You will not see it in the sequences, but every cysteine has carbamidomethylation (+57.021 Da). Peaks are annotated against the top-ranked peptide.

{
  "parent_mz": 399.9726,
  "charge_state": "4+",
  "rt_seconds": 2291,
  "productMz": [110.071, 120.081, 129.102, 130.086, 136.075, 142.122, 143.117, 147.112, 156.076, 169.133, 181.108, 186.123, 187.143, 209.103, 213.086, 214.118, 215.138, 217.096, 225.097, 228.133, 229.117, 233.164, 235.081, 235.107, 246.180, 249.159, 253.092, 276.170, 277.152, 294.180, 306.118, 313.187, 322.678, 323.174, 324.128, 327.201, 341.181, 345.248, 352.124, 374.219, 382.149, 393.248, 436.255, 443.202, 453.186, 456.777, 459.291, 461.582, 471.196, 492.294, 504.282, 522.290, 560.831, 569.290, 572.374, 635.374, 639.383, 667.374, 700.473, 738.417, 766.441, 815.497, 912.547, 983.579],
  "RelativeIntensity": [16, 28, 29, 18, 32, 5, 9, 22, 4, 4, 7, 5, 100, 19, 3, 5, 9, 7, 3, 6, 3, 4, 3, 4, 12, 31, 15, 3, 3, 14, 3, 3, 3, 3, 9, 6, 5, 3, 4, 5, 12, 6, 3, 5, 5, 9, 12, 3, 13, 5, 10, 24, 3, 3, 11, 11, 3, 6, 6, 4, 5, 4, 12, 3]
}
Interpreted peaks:
y1 +K 147.112
y2 +V 246.180
y3 +V 345.248
y4 +N 459.291
y5 +L 572.374
y6 +K 700.473
y7 +D 815.497
y8 +P 912.547
y8(2+) 456.777
y9 +A 983.579
y9(2+) 492.294
y10(3+) +H 374.219
y12(3+) +FD 461.582
b2 +TL 215.138
y1-H2O 129.102
y1-NH3 130.086
a2 187.143
internal-HA-CO 181.108
internal-NV-CO 186.123
internal-HA 209.103
internal-PD 213.086
internal-NV 214.118
internal-DH-CO 225.097
internal-LN 228.133
internal-DH 253.092
internal-NVV 313.187
internal-DHA 324.128
internal-LNV 327.201
internal-PDK 341.181
internal-FDHA 471.196
internal-PDKLNV 667.374
immonium H 110.071
immonium F 120.081
Proposed peptide: TLFDHAPDKLNVVK (prob. 99%)
Elemental formula: C73H117N19O21
Monoisotopic mass: 1595.8671 Da
Precursor error: -3.7 ppm
Matched intensity: 64%
Protein's organism: Homo sapiens
Precursor neutral mass: 1595.861 Da
Residues whose order the peaks leave open: T1-L2, F3-D4

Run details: Sample species: Homo sapiens. Note that fragmentation was by HCD.